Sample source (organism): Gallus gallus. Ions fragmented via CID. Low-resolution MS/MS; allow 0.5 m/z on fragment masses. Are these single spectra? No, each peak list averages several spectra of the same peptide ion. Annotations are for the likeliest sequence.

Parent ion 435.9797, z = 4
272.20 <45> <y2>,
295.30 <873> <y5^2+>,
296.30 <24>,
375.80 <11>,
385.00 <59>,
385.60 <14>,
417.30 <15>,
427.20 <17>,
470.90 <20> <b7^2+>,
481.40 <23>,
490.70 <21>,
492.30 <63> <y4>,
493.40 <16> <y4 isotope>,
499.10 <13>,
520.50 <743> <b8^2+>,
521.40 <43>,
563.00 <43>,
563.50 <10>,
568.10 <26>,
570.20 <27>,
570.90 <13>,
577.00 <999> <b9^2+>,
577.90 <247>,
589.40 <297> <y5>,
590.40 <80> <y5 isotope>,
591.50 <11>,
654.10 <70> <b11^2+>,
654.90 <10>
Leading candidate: FRPHSWEVLPGYPR (prob. 90%)
Mods: none | Chemical formula: C83H117N23O19 | Bond coverage: 6 of 13 | Stretches of unproven order: F1-E7, P13-R14